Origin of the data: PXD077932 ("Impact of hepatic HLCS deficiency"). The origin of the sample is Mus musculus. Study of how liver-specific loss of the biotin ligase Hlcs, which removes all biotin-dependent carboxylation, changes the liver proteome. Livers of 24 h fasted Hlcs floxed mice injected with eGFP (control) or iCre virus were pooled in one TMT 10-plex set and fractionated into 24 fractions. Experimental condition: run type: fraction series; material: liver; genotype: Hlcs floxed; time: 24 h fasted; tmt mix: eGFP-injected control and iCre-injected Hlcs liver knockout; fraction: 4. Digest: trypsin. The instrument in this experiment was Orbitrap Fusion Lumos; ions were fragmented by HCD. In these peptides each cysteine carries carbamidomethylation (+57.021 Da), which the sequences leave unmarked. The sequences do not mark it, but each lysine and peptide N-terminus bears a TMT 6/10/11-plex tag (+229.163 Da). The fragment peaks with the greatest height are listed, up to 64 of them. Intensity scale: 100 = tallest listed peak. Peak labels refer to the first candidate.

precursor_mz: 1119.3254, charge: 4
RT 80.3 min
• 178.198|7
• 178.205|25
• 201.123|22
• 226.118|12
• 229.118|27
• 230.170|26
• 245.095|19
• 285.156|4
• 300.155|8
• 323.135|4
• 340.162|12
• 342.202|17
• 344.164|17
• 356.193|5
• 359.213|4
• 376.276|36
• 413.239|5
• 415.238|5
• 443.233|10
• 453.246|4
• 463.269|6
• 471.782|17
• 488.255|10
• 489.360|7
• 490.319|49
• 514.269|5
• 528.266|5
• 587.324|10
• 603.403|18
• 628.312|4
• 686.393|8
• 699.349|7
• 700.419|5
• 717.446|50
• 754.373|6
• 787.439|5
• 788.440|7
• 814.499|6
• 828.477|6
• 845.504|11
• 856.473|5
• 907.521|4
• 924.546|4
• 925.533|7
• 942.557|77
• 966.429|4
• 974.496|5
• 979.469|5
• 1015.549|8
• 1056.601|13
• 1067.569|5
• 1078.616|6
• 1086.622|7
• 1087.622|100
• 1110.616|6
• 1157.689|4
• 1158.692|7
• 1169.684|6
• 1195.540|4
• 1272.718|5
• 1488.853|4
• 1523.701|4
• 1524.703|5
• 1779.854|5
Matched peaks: nothing assigned
Peptide: no peptide assigned
Measured neutral mass: 4473.272 Da